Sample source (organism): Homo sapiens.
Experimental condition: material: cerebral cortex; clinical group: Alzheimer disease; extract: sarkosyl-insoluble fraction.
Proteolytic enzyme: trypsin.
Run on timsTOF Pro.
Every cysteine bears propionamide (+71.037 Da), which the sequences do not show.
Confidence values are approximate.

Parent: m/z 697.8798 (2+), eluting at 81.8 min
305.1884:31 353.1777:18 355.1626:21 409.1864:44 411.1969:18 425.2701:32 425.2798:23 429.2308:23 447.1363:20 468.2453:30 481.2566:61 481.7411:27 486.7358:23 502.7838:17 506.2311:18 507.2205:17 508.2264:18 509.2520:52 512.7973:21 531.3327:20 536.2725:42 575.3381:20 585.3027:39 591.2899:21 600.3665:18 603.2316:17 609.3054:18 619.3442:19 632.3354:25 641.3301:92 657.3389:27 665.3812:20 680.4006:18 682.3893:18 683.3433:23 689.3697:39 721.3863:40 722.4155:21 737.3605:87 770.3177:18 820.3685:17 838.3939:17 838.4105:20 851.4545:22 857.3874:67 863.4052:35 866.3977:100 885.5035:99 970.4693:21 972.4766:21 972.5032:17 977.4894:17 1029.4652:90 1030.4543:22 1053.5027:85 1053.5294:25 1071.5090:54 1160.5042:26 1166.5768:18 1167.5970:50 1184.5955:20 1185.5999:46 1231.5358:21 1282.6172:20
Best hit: IPLTICFPEYK 99%
Modified residues: only the fixed ones; Elemental formula: C67H103N13O17S; Calculated mass: 1393.7316 Da; Backbone bonds with an ion: 7 of 10; Protein's organism: Homo sapiens; Precursor neutral mass: 1393.745 Da
Fragment ions: 425.2798 b4, 536.2725 y4, 632.3354 y10-H2O++, 641.3301 y10++, 683.3433 y5, 689.3697 parent-NH3++, 857.3874 y6, 970.4693 y7, 1053.5027 y8-H2O, 1071.5090 y8, 1166.5768 y9-H2O, 1167.5970 y9-NH3, 1184.5955 y9